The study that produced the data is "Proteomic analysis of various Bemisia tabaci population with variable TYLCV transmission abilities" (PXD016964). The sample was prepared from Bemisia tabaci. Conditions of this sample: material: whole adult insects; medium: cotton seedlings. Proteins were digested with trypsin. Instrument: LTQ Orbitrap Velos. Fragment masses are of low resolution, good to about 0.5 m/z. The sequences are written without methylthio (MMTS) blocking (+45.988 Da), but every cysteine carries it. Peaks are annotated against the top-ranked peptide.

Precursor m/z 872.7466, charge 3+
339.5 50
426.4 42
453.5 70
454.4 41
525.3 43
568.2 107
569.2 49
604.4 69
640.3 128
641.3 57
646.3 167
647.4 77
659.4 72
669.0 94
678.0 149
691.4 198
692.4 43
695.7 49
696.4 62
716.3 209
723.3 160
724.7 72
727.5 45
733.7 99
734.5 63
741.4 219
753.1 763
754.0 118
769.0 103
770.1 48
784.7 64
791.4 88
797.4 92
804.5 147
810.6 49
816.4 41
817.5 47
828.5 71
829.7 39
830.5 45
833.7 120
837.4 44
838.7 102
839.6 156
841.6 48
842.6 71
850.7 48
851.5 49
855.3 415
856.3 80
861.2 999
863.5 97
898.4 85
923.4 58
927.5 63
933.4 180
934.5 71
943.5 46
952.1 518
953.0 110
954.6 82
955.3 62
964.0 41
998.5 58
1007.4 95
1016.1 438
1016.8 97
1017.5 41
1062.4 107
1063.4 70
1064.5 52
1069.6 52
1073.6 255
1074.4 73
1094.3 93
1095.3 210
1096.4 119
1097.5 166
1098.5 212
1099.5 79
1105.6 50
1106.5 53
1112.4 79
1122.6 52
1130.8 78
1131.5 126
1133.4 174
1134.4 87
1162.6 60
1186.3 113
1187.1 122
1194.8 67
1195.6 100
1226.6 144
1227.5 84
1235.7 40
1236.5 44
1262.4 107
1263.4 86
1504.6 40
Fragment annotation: y5 604.4; y6 +S 691.4; y7 +L 804.5; y8 +E 933.4; y9 +E 1062.4; y10 +A 1133.4; y11 +E 1262.4; y13++ +GK 724.7; y14 +G 1504.6; y14++ 753.1; y15++ +D 810.6; y18++ +PEG 952.1; y19++ +K 1016.1; y20++ +D 1073.6; y21++ +D 1131.5; y22+++ +Q 797.4; b10 1112.4; b12 +GG 1226.6; b16++ 842.6; b5-H2O 568.2; b8-NH3 923.4; b13-H2O++ 669.0; b15-H2O++ 769.0; b18-H2O++ 954.6; b13++ or y19+++ 678.0; y6 isotope 692.4; y8 isotope 934.5; y9 isotope 1063.4; y10 isotope 1134.4; b12 isotope 1227.5; y11 isotope 1263.4
Proposed sequence: QVQDDKPEGDGGKEAEELSSQLEK 0.99
Modified residues: none | Chemical formula: C107H174N30O46 | Cleavages seen: 16 of 23 | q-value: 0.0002 | Organism: Bemisia tabaci | Neutral mass: 2615.218 Da | Order not shown by the fragments: Q1-V2, P7-G9, S20-K24